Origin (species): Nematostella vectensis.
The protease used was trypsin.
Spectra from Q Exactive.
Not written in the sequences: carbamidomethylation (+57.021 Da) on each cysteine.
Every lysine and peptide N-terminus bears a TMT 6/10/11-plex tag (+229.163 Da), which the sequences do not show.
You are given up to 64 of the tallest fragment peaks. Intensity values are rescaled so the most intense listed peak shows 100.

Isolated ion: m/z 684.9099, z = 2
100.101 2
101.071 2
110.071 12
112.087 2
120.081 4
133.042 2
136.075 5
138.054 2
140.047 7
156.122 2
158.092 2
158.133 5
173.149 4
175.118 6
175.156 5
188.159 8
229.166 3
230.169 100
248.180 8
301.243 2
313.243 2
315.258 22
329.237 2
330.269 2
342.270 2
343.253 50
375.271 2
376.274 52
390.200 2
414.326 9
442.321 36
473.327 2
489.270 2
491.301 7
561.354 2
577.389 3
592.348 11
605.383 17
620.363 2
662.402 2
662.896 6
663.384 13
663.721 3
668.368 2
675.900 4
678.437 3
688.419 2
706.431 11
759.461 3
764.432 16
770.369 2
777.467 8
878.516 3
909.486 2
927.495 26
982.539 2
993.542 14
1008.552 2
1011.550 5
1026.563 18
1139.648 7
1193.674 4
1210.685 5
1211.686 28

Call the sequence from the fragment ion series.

The 2+ precursor ion, m/z 684.9099, has neutral mass 1367.805 Da.

We read the y series from the C-terminus, starting from water plus a proton (19.018):
y1 376.274: +357.256 = K(+229.16)
y2 491.301: +115.027 = D
y3 592.348: +101.047 = T
y4 663.384: +71.036 = A
y5 764.432: +101.048 = T
y6 927.495: +163.063 = Y
y7 1026.563: +99.068 = V
The gap from the last y ion to the whole peptide (MH+) is 342.25, which corresponds to L/I with the terminal +229.16

b ladder as read from the N-terminus, with a proton (1.007) as the base:
b1 343.253: +342.246 = L/I with the terminal +229.16
b2 442.321: +99.068 = V
b3 605.383: +163.062 = Y
b4 706.431: +101.048 = T
b5 777.467: +71.036 = A
b6 878.516: +101.049 = T
b7 993.542: +115.026 = D
Interval from the last b ion to the full peptide (MH+ less H2O): 357.26 = K(+229.16)

Result: LVYTATDK, 1367.807 Da (calculated). The steps do not tell L from I, so the letters chosen there are not shown by the ladders.

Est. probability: 0.99
Ions assigned: 230.169 whole tag, 376.274 y1, 343.253 b1, 442.321 b2, 927.495 y6, 315.258 a1, 1026.563 y7, 605.383 b3, 764.432 y5, 993.542 b7, 663.384 y4, 592.348 y3, 706.431 b4, 414.326 a2, 777.467 b5, 491.301 y2, 136.075 immonium Y, 675.900 p-18^2, 759.461 b5-18, 878.516 b6, 577.389 a3, 678.437 a4, 909.486 y6-18, 1008.552 y7-18, 688.419 b4-18